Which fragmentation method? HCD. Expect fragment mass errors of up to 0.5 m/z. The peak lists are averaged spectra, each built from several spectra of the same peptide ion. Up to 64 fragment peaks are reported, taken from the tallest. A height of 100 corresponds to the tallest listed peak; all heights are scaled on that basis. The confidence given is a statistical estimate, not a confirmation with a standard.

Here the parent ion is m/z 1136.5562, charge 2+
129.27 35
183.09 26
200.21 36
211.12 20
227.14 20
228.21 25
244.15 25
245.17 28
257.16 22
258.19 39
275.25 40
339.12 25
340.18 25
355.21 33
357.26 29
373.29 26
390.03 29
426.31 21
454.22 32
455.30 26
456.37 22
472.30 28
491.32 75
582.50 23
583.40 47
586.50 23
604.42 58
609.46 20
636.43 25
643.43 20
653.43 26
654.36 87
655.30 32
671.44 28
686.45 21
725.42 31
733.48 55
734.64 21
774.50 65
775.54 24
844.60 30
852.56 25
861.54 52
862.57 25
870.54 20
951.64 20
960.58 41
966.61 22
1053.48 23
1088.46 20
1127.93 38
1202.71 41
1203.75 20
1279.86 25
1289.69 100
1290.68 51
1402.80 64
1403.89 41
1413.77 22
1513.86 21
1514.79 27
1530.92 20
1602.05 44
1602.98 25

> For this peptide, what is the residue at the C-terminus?
K (lysine).

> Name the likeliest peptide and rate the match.
QVEDQAAQLSNQVQELTDQK
Confidence: high, 99%

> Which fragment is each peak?
1289.69 → y11+
654.36 → b6-NH3+
491.32 → y4+
1402.80 → y12+
604.42 → y5+
733.48 → y6+
861.54 → y7+
1290.68 → y11+ 13C
583.40 → b5-NH3+
1602.05 → y14+
1202.71 → y10+
960.58 → y8+
1403.89 → y12+ 13C
275.25 → y2+
258.19 → y2-NH3+
1127.93 → parent-H2O++
200.21 → a2+
129.27 → y1-H2O+
655.30 → b6-NH3+ 13C
454.22 → b4-H2O+
725.42 → b7-NH3+
357.26 → b3+
472.30 → b4+
671.44 → b6+
653.43 → b6-H2O+
373.29 → y3-NH3+
636.43 → y11-H2O++
228.21 → b2+
339.12 → b3-H2O+
862.57 → y7+ 13C
1602.98 → y14+ 13C
852.56 → b8-H2O+
586.50 → y5-H2O+
1053.48 → b10-NH3+
257.16 → y2-H2O+
966.61 → b9-NH3+
734.64 → y6+ 13C
1513.86 → y13-NH3+
1203.75 → y10+ 13C
1530.92 → y13+
870.54 → b8+
211.12 → b2-NH3+
643.43 → a6+

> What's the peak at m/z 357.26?
The signal at m/z 357.26 is annotated b3+: the first 3 residues (QVE), charge 1+.